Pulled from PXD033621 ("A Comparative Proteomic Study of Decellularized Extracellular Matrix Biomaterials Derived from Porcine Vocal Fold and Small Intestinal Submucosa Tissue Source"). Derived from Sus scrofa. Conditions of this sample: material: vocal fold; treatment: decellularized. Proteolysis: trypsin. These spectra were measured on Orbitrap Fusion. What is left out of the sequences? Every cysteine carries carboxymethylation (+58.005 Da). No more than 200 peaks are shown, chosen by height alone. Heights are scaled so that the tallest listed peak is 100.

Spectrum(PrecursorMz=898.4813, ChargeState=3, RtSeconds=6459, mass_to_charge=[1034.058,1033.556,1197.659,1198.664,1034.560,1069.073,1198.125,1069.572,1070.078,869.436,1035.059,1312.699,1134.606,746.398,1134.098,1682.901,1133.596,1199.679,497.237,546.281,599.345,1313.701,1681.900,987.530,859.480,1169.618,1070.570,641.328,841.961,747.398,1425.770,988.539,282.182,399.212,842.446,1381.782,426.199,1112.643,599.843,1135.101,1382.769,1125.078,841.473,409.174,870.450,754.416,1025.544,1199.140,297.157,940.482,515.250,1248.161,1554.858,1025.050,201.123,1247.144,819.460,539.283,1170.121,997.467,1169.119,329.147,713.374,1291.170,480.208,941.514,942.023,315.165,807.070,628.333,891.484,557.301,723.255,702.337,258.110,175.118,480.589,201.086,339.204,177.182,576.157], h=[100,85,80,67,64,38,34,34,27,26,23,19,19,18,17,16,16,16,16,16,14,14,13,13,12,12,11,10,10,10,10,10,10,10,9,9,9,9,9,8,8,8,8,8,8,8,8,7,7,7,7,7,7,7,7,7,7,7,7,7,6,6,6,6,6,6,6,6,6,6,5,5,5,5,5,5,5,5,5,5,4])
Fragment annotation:
- 175.118: y(1)+ +R
- 399.212: y(3)+ +SH
- 546.281: y(4)+ +F
- 746.398: y(6)+ +SI
- 859.480: y(7)+ +L
- 987.530: y(8)+ +Q
- 1197.659: y(10)+ +PI
- 599.345: y(10)++
- 1312.699: y(11)+ +D
- 1425.770: y(12)+ +L
- 1681.900: y(15)+ +GAQ
- 941.514: y(17)++ +TV
- 1033.556: y(19)++ +PS
- 1069.073: y(20)++ +A
- 1133.596: y(21)++ +E
- 1169.119: y(22)++ +A
- 1247.144: y(24)++ +VG
- 201.123: b(2)+ +IS
- 557.301: b(6)+
- 628.333: b(7)+ +A
- 841.473: y(7)-H2O+
- 842.446: y(7)-NH3+
- 1025.050: y(19)-NH3++
- 1125.078: y(21)-NH3++
- 282.182: b(3)-H2O+
- 339.204: b(4)-H2O+
- 539.283: b(6)-H2O+
- 201.086: internal-AE
- 258.110: internal-GAE
- 315.165: internal-SVGA
- 329.147: internal-GAEA
- 599.843: y(10)++ 13C
- 747.398: y(6)+ 13C
- 942.023: y(17)++ 13C
- 988.539: y(8)+ 13C
- 1025.544: y(19)-NH3++ 13C
- 1034.058: y(19)++ 13C
- 1034.560: y(19)++ 13C2
- 1035.059: y(19)++ 13C3
- 1069.572: y(20)++ 13C
- 1070.078: y(20)++ 13C2
- 1070.570: y(20)++ 13C3
- 1134.098: y(21)++ 13C
- 1134.606: y(21)++ 13C2
- 1135.101: y(21)++ 13C3
- 1169.618: y(22)++ 13C
- 1170.121: y(22)++ 13C2
- 1198.664: y(10)+ 13C
- 1313.701: y(11)+ 13C
- 1682.901: y(15)+ 13C
Peptide call: ISVGAEAPSTVGAQLDPIQLSIFSHR
Estimated confidence: firm
Backbone bonds with an ion: 16 of 25 | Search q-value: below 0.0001 | Observed mass: 2692.422 Da | Residues whose order the peaks leave open: I1-S2, V3-G4, P8-S9, T10-V11, G12-Q14, P17-I18, S21-I22, S24-H25